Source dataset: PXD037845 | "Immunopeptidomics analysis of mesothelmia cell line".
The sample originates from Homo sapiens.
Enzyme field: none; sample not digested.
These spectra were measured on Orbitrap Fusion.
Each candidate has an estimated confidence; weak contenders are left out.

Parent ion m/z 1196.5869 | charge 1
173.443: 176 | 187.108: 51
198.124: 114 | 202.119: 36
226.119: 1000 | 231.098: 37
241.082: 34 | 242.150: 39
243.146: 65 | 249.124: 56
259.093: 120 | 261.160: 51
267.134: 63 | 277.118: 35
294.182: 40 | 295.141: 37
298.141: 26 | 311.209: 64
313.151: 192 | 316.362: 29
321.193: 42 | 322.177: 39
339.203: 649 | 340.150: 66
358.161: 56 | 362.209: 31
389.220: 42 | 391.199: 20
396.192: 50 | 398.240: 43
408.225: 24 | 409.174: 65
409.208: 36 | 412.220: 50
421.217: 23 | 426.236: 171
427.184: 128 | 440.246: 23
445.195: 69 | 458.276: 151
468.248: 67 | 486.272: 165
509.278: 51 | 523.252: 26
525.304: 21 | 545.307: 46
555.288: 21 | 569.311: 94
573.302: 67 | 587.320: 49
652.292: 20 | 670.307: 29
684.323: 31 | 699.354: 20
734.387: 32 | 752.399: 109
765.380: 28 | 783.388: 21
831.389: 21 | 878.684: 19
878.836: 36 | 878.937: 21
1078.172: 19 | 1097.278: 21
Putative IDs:
* EEVSPQLFTF, fairly high, 90%
Formula: C56H81N11O18 | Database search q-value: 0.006 | Species: Homo sapiens
Labelled peaks:
173.443: 176 ? | 187.108: 51 ?
198.124: 114 ? | 202.119: 36 ?
226.119: 1000 ? | 231.098: 37 a2
241.082: 34 ? | 242.150: 39 ?
243.146: 65 ? | 249.124: 56 y2-H2O
259.093: 120 b2 | 261.160: 51 ?
267.134: 63 y2 | 277.118: 35 ?
294.182: 40 ? | 295.141: 37 ?
298.141: 26 ? | 311.209: 64 ?
313.151: 192 ? | 316.362: 29 ?
321.193: 42 ? | 322.177: 39 ?
339.203: 649 ? | 340.150: 66 ?
358.161: 56 b3 | 362.209: 31 ?
389.220: 42 ? | 391.199: 20 ?
396.192: 50 y3-H2O | 398.240: 43 ?
408.225: 24 ? | 409.174: 65 ?
409.208: 36 ? | 412.220: 50 ?
421.217: 23 ? | 426.236: 171 ?
427.184: 128 ? | 440.246: 23 ?
445.195: 69 b4 | 458.276: 151 ?
468.248: 67 ? | 486.272: 165 ?
509.278: 51 y4-H2O | 523.252: 26 ?
525.304: 21 ? | 545.307: 46 ?
555.288: 21 ? | 569.311: 94 ?
573.302: 67 ? | 587.320: 49 ?
652.292: 20 b6-H2O | 670.307: 29 b6
684.323: 31 ? | 699.354: 20 ?
734.387: 32 y6-H2O | 752.399: 109 y6
765.380: 28 b7-H2O | 783.388: 21 b7
831.389: 21 ? | 878.684: 19 ?
878.836: 36 ? | 878.937: 21 ?
1078.172: 19 ? | 1097.278: 21 ?